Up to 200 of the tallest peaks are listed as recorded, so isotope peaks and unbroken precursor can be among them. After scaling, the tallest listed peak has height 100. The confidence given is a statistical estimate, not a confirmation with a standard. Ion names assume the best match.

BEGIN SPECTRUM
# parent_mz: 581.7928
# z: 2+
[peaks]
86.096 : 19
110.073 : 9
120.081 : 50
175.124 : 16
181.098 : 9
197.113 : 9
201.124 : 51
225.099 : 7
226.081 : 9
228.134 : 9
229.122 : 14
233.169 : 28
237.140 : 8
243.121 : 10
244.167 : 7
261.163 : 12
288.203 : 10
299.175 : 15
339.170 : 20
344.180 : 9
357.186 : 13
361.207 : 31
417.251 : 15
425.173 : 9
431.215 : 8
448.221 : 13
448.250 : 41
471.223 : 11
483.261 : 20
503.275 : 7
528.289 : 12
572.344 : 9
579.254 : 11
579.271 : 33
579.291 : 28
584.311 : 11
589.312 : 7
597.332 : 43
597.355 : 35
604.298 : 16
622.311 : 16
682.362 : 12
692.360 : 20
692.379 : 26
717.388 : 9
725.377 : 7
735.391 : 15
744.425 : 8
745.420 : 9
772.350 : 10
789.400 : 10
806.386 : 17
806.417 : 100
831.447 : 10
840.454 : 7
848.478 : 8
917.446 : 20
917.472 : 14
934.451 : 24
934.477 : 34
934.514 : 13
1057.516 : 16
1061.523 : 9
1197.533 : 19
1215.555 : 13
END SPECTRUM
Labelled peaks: 86.096 -> immonium L/I | 201.124 -> a2 | 229.122 -> b2 | 339.170 -> b3-H2O | 344.180 -> y2-NH3 | 357.186 -> b3 | 361.207 -> y2 | 471.223 -> b4 | 579.271 -> y4 | 584.311 -> b5 | 692.360 -> y5 | 806.386 -> y6 | 917.446 -> y7-NH3 | 934.451 -> y7
Sequence: DLQNLMSWR
Confidence: 99%
Chemical formula: C50H79N15O15S; Intensity explained: 26%; Backbone bonds with an ion: 5 of 8; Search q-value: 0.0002; Source protein: Neprilysin (MME, P08473); Location: 366-374; Organism: Homo sapiens; Observed mass: 1161.571 Da

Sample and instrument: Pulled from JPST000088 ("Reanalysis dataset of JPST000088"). Derived from Homo sapiens. Digestion enzyme: trypsin. Spectra from TripleTOF 5600.